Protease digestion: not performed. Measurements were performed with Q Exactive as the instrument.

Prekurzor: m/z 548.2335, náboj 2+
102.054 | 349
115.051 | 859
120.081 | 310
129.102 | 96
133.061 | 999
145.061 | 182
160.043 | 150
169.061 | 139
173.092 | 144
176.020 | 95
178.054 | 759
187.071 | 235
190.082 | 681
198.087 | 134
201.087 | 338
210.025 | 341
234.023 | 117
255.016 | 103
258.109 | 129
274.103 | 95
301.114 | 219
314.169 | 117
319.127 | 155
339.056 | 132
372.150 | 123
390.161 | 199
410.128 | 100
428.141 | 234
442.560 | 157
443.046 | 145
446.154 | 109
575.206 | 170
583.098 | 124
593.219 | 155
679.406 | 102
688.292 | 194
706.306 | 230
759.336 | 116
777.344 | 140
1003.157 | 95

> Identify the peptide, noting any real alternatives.
1. SGEGDFLAEGGG - 0.99

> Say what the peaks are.
y2 133.061
y2-H2O 115.051
y3 190.082
E immonium 102.054
internal-AE 201.087
F immonium 120.081
internal-GE 187.071
b5-H2O 428.141
b7 706.306
y4-H2O 301.114
y5 390.161
b7-H2O 688.292
b2 145.061
b6-H2O 575.206
b6 593.219
y4 319.127
internal-AE-CO 173.092
b8 777.344
internal-GE-H2O 169.061
internal-AEG 258.109
y5-H2O 372.150
internal-LAE 314.169
b8-H2O 759.336
b5 446.154
b3 274.103

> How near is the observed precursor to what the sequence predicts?
Expected m/z 548.2331; deviation +0.7 ppm.